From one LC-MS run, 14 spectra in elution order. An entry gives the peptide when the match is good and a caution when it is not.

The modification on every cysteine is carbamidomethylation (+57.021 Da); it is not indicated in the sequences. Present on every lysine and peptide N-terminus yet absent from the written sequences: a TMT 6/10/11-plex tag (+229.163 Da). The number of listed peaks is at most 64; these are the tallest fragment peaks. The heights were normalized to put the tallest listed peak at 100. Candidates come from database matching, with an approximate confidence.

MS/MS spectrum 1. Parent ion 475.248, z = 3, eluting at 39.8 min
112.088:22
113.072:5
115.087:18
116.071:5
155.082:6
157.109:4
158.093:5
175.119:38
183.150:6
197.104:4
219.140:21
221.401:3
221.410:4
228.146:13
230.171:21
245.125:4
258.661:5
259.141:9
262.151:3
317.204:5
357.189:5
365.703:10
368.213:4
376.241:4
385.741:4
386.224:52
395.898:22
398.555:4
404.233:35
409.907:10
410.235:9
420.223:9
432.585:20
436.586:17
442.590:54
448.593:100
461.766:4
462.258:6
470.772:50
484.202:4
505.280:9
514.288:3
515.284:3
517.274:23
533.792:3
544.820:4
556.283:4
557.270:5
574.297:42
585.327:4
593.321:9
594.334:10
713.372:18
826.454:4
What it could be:
* SS(+79.97)PLRGPGTSR - confident
Elemental formula: C53[13C]4H100N18[15N]O21P; Calculated mass: 1422.7183 Da; Share of listed intensity explained: 54%; Order not fixed by the main ion series: P3-L4, G8-T9
What each peak is: 112.088 imm(R-NH3), 155.082 int. GP, 157.109 y1-H2O, 158.093 y1-NH3, 175.119 y1, 230.171 intact tag, 245.125 y2-NH3, 259.141 y5 2+, 262.151 y2, 317.204 b1, 357.189 y7-NH3 2+, 365.703 y7 2+, 386.224 b2-H3PO4, 420.223 y4, 442.590 precursor-H3PO4 3+, 461.766 y9-H2O 2+, 462.258 y9-NH3 2+, 470.772 y9 2+, 484.202 b2, 505.280 y10-H3PO4 2+, 517.274 y5, 556.283 y6-H2O, 557.270 y6-NH3, 574.297 y6, 713.372 y7-NH3, 826.454 y8-NH3

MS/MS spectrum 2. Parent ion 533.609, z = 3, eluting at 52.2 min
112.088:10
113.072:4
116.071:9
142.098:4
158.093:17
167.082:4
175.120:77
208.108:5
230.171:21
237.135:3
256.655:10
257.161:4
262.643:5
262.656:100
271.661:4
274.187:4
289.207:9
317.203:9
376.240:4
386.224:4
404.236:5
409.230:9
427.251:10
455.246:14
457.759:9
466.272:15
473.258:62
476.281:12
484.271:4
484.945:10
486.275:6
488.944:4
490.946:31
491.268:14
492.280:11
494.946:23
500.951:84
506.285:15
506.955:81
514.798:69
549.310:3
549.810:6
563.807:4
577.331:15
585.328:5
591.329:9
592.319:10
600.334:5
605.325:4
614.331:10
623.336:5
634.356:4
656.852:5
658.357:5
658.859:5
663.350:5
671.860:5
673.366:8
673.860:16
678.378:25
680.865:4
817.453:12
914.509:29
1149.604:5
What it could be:
* SSS(+79.97)PPRTTTTVR - confident
Elemental formula: C60[13C]4H113N19[15N]O25P; Calculated mass: 1597.8028 Da; Share of listed intensity explained: 54%; Order not fixed by the main ion series: P5-R6
What each peak is: 112.088 imm(R-NH3), 158.093 y1-NH3, 175.120 y1, 230.171 intact tag, 257.161 y2-NH3, 274.187 y2, 289.207 a1, 317.203 b1, 376.240 a2, 386.224 b2-H2O, 404.236 b2, 409.230 y7-NH3 2+, 457.759 y8-NH3 2+, 466.272 y8 2+, 473.258 b3-H3PO4, 476.281 y4, 500.951 precursor-H3PO4 3+, 506.285 y9-NH3 2+, 514.798 y9 2+, 549.310 y10-H3PO4 2+, 563.807 b9-H3PO4 2+, 577.331 y5, 614.331 b10-H3PO4 2+, 658.357 int. PRTTTT, 678.378 y6, 817.453 y7-NH3, 914.509 y8-NH3

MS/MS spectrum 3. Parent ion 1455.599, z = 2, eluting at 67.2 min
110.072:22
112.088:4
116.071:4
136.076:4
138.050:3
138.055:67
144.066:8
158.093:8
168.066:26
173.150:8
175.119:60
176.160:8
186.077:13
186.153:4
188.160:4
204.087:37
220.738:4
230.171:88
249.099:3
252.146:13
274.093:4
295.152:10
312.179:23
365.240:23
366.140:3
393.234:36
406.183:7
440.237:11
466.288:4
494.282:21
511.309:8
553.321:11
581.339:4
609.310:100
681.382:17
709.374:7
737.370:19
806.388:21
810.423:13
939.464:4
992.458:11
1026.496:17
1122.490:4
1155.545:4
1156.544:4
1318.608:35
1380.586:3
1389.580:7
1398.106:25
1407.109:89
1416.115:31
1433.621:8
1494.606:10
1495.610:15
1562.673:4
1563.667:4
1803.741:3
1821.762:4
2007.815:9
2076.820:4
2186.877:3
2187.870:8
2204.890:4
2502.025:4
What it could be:
* YTDQS(+79.97)GEEEEDYESEEQLQHR - confident
Elemental formula: C114[13C]4H174N30[15N]O53P; Calculated mass: 2909.1715 Da; Share of listed intensity explained: 59%; Order not fixed by the main ion series: S5-E9
What each peak is: 110.072 imm(H), 112.088 imm(R-NH3), 136.076 imm(Y), 158.093 y1-NH3, 175.119 y1, 230.171 intact tag, 295.152 y2-NH3, 312.179 y2, 365.240 a1, 393.234 b1, 440.237 y3, 466.288 a2, 494.282 b2, 553.321 y4, 609.310 b3, 681.382 y5, 709.374 a4, 737.370 b4, 806.388 b5-H3PO4, 810.423 y6, 939.464 y7, 992.458 b7-H3PO4, 1026.496 y8, 1155.545 y9, 1156.544 y9 isotope, 1318.608 y10, 1433.621 y11, 1494.606 b11-H3PO4, 1495.610 b11-H3PO4 isotope, 1562.673 y12, 1563.667 y12 isotope, 1803.741 y14-NH3

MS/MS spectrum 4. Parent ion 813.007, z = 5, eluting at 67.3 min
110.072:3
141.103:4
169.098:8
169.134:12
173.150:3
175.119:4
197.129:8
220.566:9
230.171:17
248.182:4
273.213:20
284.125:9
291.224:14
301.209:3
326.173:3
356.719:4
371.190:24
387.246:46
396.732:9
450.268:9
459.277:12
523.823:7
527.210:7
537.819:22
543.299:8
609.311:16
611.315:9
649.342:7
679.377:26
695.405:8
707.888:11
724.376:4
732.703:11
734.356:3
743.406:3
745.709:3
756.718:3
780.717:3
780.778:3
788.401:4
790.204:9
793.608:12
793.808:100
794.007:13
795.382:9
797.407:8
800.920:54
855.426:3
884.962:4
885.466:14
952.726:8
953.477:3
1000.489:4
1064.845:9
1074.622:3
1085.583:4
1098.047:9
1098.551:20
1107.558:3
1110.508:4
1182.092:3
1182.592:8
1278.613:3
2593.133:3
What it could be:
* ASAPRPPPAPADGADPAPVEESEARPDGEGS(+79.97)PSKGR - fairly confident
Elemental formula: C163[13C]8H273N48[15N]2O62P; Calculated mass: 4059.9693 Da; Share of listed intensity explained: 47%; Order not fixed by the main ion series: S2-A3, P4-R5, P6-A9, P10-D12, P16-A17, P18-S31, P32-G35
What each peak is: 175.119 y1, 230.171 intact tag, 273.213 a1, 284.125 int. PAD, 301.209 b1, 326.173 int. PVE, 356.719 b5 2+, 387.246 y5 2+, 396.732 b6-NH3 2+, 450.268 y7-H3PO4 2+, 459.277 b3, 527.210 int. PADGAD, 537.819 b9 2+, 543.299 y9-H3PO4 2+, 649.342 y11-H3PO4 2+, 679.377 b12 2+, 695.405 b5-NH3, 707.888 b13 2+, 743.406 b14 2+, 800.920 b15 2+, 884.962 b17 2+, 1074.622 b9, 1085.583 y9-H3PO4, 1098.047 y19-H3PO4 2+, 1098.551 y19-H3PO4 2+ isotope, 1182.092 y21-H3PO4 2+

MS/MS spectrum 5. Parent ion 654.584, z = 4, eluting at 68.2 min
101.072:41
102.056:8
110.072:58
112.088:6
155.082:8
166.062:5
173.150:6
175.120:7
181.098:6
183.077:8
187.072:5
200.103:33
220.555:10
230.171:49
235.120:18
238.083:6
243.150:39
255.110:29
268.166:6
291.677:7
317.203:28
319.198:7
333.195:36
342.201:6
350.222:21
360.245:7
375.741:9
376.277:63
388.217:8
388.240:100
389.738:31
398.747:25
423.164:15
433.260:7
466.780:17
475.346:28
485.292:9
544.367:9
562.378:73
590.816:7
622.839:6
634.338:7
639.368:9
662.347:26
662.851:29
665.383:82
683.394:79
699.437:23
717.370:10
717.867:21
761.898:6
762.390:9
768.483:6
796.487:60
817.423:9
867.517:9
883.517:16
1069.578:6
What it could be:
* SAPPTLAQAQGS(+79.97)QGESPHSVK - tentative
* SAPPTLAQAQGSQGES(+79.97)PHSVK - doubtful
Too few site-determining ions to place the modification firmly.
What each peak is for the leading candidate: 101.072 imm(Q), 102.056 imm(E), 110.072 imm(H), 187.072 int. GE, 200.103 int. AQ, 230.171 intact tag, 235.120 int. PH, 317.203 b1, 350.222 y4 2+, 360.245 a2, 376.277 y1, 388.240 b2, 398.747 y5 2+, 433.260 y6-H2O 2+, 475.346 y2, 485.292 b3, 544.367 y3-H2O, 562.378 y3, 590.816 y9-NH3 2+, 662.347 y11-H3PO4 2+, 662.851 y11-H3PO4 2+ isotope, 665.383 b5-H2O, 683.394 b5, 699.437 y4, 761.898 y13-H3PO4 2+, 768.483 a6, 796.487 b6, 867.517 b7, 883.517 y6, 1069.578 y8

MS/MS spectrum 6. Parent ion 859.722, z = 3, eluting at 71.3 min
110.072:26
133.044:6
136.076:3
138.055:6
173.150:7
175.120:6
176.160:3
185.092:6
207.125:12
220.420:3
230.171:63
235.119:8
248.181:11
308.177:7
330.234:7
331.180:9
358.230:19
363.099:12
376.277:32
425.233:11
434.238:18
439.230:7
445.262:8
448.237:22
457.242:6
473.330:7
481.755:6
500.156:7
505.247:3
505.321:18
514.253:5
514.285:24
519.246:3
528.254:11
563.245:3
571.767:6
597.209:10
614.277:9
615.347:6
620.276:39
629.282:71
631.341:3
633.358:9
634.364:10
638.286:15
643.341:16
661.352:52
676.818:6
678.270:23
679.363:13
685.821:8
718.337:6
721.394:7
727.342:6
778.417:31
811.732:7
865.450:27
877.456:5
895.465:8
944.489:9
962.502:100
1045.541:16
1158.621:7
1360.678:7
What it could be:
* QSS(+79.97)FPHCSDLM(+15.99)PSGSEEK - fairly confident
* QSSFPHCS(+79.97)DLM(+15.99)PSGSEEK - doubtful
Too few site-determining ions to place the modification firmly.
Elemental formula: C99[13C]8H168N25[15N]2O40PS2; Calculated mass: 2576.1330 Da; Share of listed intensity explained: 72%; Order not fixed by the main ion series: S3-D9, L10-M11
What each peak is for the leading candidate: 110.072 imm(H), 133.044 imm(C(cam)), 185.092 int. PS, 207.125 int. PH-CO, 230.171 intact tag, 235.119 int. PH, 330.234 a1, 358.230 b1, 363.099 int. CSD, 376.277 y1, 445.262 b2, 448.237 b6-H3PO4 2+, 481.755 y7 2+, 500.156 int. HCSD, 505.321 y2, 514.285 b3-H3PO4, 528.254 b7-H3PO4 2+, 571.767 b8-H3PO4 2+, 597.209 int. PHCSD, 629.282 b9-H3PO4 2+, 634.364 y3, 661.352 b4-H3PO4, 678.270 b9 2+, 685.821 b10-H3PO4 2+, 721.394 y4, 778.417 y5, 865.450 y6, 895.465 b6-H3PO4, 944.489 y7-H2O, 962.502 y7, 1045.541 y8-CH4SO, 1158.621 y9-CH4SO, 1360.678 y11-CH4SO

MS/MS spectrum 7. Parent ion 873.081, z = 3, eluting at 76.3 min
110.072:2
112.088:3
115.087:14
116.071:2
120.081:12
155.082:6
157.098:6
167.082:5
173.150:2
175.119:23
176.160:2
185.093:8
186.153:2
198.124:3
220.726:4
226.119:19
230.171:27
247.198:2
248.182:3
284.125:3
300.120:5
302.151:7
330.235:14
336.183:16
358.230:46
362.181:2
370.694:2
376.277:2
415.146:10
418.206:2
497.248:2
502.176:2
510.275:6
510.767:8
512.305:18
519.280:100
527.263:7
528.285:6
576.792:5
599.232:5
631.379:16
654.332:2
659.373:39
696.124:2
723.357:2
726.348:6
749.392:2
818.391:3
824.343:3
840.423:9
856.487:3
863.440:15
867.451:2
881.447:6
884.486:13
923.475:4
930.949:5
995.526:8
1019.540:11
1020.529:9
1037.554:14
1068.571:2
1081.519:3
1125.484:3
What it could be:
* QPGFPQPSPSDDPSLS(+79.97)PRQDR - fairly confident
Elemental formula: C106[13C]4H171N31[15N]O40P; Calculated mass: 2616.2172 Da; Share of listed intensity explained: 79%; Order not fixed by the main ion series: P2-G3, P5-Q6, P7-S8, P9-S16, P17-R18, Q19-D20
What each peak is: 112.088 imm(R-NH3), 120.081 imm(F), 155.082 int. PG, 157.098 int. PS-CO, 167.082 int. PS-H2O, 175.119 y1, 185.093 int. PS, 198.124 int. PQ-CO, 226.119 int. PQ, 230.171 intact tag, 300.120 int. PSD, 302.151 int. PGF, 330.235 a1, 336.183 y5 2+, 358.230 b1, 370.694 y6-H3PO4 2+, 415.146 int. PSDD, 418.206 y3, 497.248 int. PRQD, 512.305 b3, 519.280 y9-H3PO4 2+, 527.263 int. PGFPQ, 576.792 y10-H3PO4 2+, 599.232 int. PSPSDD, 631.379 a4, 654.332 y5-NH3, 659.373 b4, 726.348 y13-H3PO4 2+, 818.391 y15-H3PO4 2+, 840.423 precursor-H3PO4 3+, 856.487 a6, 867.451 b6-NH3, 884.486 b6, 930.949 y17-H3PO4 2+, 1037.554 y9-H3PO4, 1068.571 b8, 1081.519 y20-H3PO4 2+

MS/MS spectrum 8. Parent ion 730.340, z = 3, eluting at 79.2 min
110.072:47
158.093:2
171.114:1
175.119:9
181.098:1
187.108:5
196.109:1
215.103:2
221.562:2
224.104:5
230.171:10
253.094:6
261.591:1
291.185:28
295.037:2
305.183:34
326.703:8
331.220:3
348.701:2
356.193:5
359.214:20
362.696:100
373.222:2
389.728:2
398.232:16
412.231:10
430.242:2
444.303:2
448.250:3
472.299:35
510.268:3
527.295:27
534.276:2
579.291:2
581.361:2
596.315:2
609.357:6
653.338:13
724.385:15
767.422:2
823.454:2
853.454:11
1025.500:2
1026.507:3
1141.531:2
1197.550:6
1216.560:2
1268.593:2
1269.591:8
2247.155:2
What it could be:
* EIHDVAGDGDSLGS(+79.97)PGPTR - confident
Elemental formula: C85[13C]4H143N25[15N]O36P; Calculated mass: 2188.0000 Da; Share of listed intensity explained: 81%; Order not fixed by the main ion series: A6-S14, P17-T18
What each peak is: 110.072 imm(H), 158.093 y1-NH3, 171.114 int. VA, 175.119 y1, 187.108 int. DV-CO, 215.103 int. DV, 230.171 intact tag, 253.094 int. HD, 305.183 b3 2+, 331.220 a1, 356.193 y3-NH3, 359.214 b1, 362.696 b4 2+, 373.222 y3, 412.231 b5 2+, 430.242 y4, 444.303 a2, 472.299 b2, 510.268 y5-NH3, 527.295 y5, 581.361 a3, 596.315 y6-H3PO4, 609.357 b3, 653.338 y7-H3PO4, 724.385 b4, 823.454 b5, 853.454 y9-H3PO4, 1025.500 y11-H3PO4, 1026.507 y11-H3PO4 isotope, 1197.550 y13-H3PO4, 1268.593 y14-H3PO4

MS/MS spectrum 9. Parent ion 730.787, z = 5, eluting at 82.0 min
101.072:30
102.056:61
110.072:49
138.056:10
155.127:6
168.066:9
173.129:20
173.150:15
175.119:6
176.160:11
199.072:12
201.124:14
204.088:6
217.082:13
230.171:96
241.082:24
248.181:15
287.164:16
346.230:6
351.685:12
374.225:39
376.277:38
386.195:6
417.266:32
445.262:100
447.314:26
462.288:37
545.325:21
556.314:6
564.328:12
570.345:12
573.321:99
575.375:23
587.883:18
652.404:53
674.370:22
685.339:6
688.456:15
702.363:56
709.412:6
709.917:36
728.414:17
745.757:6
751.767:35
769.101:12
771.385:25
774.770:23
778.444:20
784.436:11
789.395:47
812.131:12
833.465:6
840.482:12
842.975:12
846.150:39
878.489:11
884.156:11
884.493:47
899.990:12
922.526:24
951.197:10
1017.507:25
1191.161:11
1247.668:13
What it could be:
* GSAQESLDTIS(+79.97)PKNQHDEKELQAK - leaning
* GSAQESLDT(+79.97)ISPKNQHDEKELQAK - doubtful
Too few site-determining ions to place the modification firmly.
What each peak is for the leading candidate: 101.072 imm(Q), 102.056 imm(E), 110.072 imm(H), 173.129 int. SL-CO, 199.072 int. ES-H2O, 201.124 int. SL, 217.082 int. ES, 230.171 intact tag, 346.230 a2, 374.225 b2, 376.277 y1, 417.266 a3, 445.262 b3, 447.314 y2, 545.325 a4, 573.321 b4, 575.375 y3, 587.883 y6 2+, 652.404 y7 2+, 674.370 a5, 685.339 b5-NH3, 688.456 y4, 702.363 b5, 709.917 y8 2+, 771.385 b6-H2O, 778.444 y9 2+, 789.395 b6, 833.465 y10-H2O 2+, 878.489 y16 3+, 1017.507 b8

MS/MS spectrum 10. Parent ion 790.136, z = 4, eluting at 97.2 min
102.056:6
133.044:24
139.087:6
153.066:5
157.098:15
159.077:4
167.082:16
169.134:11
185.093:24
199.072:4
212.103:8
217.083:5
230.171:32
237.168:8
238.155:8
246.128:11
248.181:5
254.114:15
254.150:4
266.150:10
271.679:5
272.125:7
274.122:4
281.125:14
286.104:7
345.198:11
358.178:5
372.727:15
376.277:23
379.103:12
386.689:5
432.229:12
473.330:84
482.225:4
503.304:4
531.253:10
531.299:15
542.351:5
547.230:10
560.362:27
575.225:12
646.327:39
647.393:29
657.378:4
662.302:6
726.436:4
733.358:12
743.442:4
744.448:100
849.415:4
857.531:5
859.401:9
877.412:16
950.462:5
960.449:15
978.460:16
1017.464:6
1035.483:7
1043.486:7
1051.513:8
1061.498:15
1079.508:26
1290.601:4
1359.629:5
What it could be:
* DSVDSGSTTPNS(+79.97)PVSESALCIPSSPK - leaning
* DSVDSGSTTPNSPVS(+79.97)ESALCIPSSPK - doubtful
* DSVDSGSTTPNSPVSES(+79.97)ALCIPSSPK - doubtful
Too few site-determining ions to place the modification firmly.
What each peak is for the leading candidate: 102.056 imm(E), 133.044 imm(C(cam)), 157.098 int. PS-CO, 159.077 int. SA, 167.082 int. PS-H2O, 185.093 int. PS, 199.072 int. SE-H2O, 212.103 int. PN, 217.083 int. SE, 230.171 intact tag, 237.168 y2 2+, 246.128 int. LC-CO, 254.114 int. PSS-H2O, 271.679 y3-H2O 2+, 272.125 int. PSS, 274.122 int. LC, 345.198 b1, 372.727 y5 2+, 376.277 y1, 379.103 int. PNS(+79.97), 432.229 b2, 473.330 y2, 503.304 a3, 531.299 b3, 542.351 y3-H2O, 560.362 y3, 575.225 int. PNS(+79.97)PV, 646.327 b4, 647.393 y4, 726.436 y5-H2O, 733.358 b5, 744.448 y5, 849.415 a7, 857.531 y6, 859.401 b7-H2O, 877.412 b7, 950.462 a8, 960.449 b8-H2O, 978.460 b8, 1051.513 a9, 1061.498 b9-H2O, 1079.508 b9, 1290.601 b11, 1359.629 b12-H3PO4

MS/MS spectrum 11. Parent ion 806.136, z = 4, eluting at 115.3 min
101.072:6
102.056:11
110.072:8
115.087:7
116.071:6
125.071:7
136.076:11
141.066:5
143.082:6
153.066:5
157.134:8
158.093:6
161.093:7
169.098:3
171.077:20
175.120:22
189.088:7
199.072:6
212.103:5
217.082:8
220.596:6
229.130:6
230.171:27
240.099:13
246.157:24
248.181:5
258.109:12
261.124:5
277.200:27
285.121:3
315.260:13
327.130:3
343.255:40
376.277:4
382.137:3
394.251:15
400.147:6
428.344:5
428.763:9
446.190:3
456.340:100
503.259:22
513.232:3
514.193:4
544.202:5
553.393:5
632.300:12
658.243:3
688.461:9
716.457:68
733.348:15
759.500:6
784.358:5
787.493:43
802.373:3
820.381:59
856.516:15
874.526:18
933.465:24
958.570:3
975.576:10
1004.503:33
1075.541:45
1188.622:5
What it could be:
* ILPYASTS(+79.97)SEGSNSTDNIAALSTEQEAR - doubtful
* ILPYASTSS(+79.97)EGSNSTDNIAALSTEQEAR - doubtful
* ILPYASTSSEGSNS(+79.97)TDNIAALSTEQEAR - doubtful
* ILPYASTSSEGS(+79.97)NSTDNIAALSTEQEAR - doubtful
Too few site-determining ions to place the modification firmly.
What each peak is for the leading candidate: 101.072 imm(Q), 102.056 imm(E), 115.087 int. AA-CO, 136.076 imm(Y), 143.082 int. AA, 158.093 y1-NH3, 161.093 int. ST-CO, 171.077 int. ST-H2O, 175.120 y1, 189.088 int. ST, 199.072 int. SE-H2O, 217.082 int. SE, 229.130 y2-NH3, 230.171 intact tag, 240.099 int. EQ-H2O, 246.157 y2, 258.109 int. EQ, 261.124 int. PY, 315.260 a1, 343.255 b1, 428.344 a2, 446.190 int. STEQ, 456.340 b2, 503.259 y4, 553.393 b3, 632.300 y5, 688.461 a4, 716.457 b4, 733.348 y6, 759.500 a5, 787.493 b5, 802.373 y7-H2O, 820.381 y7, 856.516 b6-H2O, 874.526 b6, 933.465 y8, 975.576 b7, 1004.503 y9, 1075.541 y10, 1188.622 y11

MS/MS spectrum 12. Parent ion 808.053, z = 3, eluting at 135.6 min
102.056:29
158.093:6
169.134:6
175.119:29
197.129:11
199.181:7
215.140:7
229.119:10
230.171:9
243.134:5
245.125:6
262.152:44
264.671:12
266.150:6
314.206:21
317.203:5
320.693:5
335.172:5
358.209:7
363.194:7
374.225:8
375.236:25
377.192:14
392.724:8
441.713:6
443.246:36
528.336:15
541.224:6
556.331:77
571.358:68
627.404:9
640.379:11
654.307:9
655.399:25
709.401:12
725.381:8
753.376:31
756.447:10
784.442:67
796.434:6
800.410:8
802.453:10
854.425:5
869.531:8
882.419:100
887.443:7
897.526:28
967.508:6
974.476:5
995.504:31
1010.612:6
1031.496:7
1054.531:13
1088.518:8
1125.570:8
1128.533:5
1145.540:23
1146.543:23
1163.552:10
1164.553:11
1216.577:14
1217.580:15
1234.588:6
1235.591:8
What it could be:
* SGS(+79.97)IVELLAGGGSSCS(+79.97)PVLSR - confident
Elemental formula: C92[13C]4H167N26[15N]O39P2S; Calculated mass: 2421.1215 Da; Share of listed intensity explained: 79%; Order not fixed by the main ion series: L8-S16, P17-V18
What each peak is: 102.056 imm(E), 158.093 y1-NH3, 169.134 int. PV-CO, 175.119 y1, 197.129 int. PV, 215.140 int. EL-CO, 229.119 int. VE, 230.171 intact tag, 243.134 int. EL, 245.125 y2-NH3, 262.152 y2, 317.203 b1, 320.693 y6-H3PO4 2+, 358.209 y3-NH3, 374.225 b2, 375.236 y3, 443.246 b3-H3PO4, 541.224 b3, 556.331 b4-H3PO4, 571.358 y5, 640.379 y6-H3PO4, 654.307 b4, 655.399 b5-H3PO4, 725.381 a5, 753.376 b5, 784.442 b6-H3PO4, 800.410 y7-H3PO4, 854.425 a6, 882.419 b6, 887.443 y8-H3PO4, 897.526 b7-H3PO4, 967.508 a7, 974.476 y9-H3PO4, 995.504 b7, 1010.612 b8-H3PO4, 1031.496 y10-H3PO4, 1088.518 y11-H3PO4, 1145.540 y12-H3PO4, 1146.543 y12-H3PO4 isotope, 1216.577 y13-H3PO4, 1217.580 y13-H3PO4 isotope

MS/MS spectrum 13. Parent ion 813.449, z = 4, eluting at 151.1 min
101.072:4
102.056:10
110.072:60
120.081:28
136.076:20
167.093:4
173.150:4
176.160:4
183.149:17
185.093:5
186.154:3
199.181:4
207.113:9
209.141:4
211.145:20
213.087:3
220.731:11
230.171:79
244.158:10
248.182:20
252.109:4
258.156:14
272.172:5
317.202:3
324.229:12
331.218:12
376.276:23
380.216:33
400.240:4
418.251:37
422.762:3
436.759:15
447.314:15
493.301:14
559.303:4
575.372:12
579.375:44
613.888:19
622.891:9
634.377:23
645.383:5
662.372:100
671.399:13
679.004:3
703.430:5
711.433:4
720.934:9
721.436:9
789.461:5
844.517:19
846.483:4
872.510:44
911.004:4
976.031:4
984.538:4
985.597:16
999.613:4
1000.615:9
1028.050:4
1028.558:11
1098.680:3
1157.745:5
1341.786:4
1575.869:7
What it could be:
* TSPFPILLSFENHVDS(+79.97)PKQQAK - confident
Elemental formula: C137[13C]12H236N32[15N]3O43P; Calculated mass: 3249.7408 Da; Share of listed intensity explained: 75%; Order not fixed by the main ion series: P3-F4, P5-I6, S9-N12, H13-S16, P17-K18
What each peak is: 101.072 imm(Q), 102.056 imm(E), 110.072 imm(H), 120.081 imm(F), 183.149 int. PI-CO, 185.093 int. SP, 211.145 int. PI, 230.171 intact tag, 252.109 int. NH, 324.229 int. PIL, 331.218 b1, 376.276 y1, 400.240 b2-H2O, 418.251 b2, 447.314 y2, 559.303 y10 3+, 575.372 y3, 579.375 y6 2+, 613.888 y7-H3PO4 2+, 634.377 a4, 662.372 b4, 671.399 y8-H3PO4 2+, 703.430 y4, 711.433 int. PKQQ, 720.934 y9-H3PO4 2+, 721.436 y9-H3PO4 2+ isotope, 789.461 y10-H3PO4 2+, 844.517 a6, 846.483 y11-H3PO4 2+, 872.510 b6, 911.004 y12-H3PO4 2+, 984.538 y13-H3PO4 2+, 985.597 b7, 1028.050 y14-H3PO4 2+, 1098.680 b8, 1157.745 y6, 1341.786 y8-H3PO4, 1575.869 b12

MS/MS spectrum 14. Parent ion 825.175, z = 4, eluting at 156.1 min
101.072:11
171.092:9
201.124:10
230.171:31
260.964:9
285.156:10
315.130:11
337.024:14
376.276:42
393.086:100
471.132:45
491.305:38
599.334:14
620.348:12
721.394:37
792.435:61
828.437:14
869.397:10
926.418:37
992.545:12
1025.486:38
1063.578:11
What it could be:
* SNS(+79.97)VTAGVQADLELEGLAGLATVATEDK - tentative
* S(+79.97)NSVTAGVQADLELEGLAGLATVATEDK - doubtful
* SNSVT(+79.97)AGVQADLELEGLAGLATVATEDK - doubtful
Too few site-determining ions to place the modification firmly.
What each peak is for the leading candidate: 101.072 imm(Q), 201.124 int. VT, 230.171 intact tag, 285.156 int. GVQ, 315.130 int. QAD, 376.276 y1, 491.305 y2, 599.334 b4-H3PO4, 620.348 y3, 721.394 y4, 792.435 y5, 828.437 b7-H3PO4, 869.397 b6, 926.418 b7, 992.545 y7, 1025.486 b8, 1063.578 y8

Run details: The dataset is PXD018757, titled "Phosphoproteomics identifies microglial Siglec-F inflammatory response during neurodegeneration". Species sampled: Mus musculus. Urea lysis, trypsin digestion, TMT 6/10-plex labelling, pTyr IP plus IMAC, pSer/pThr motif IP, high-pH fractionation, Fe-NTA; nanoLC-MS/MS on Q Exactive Plus/HF-X Orbitrap, HCD. Experimental condition: method: TMT labelled, phosphopeptide enrichment, LC-MS/MS. Proteins were cut into peptides with trypsin. Frag. method: HCD.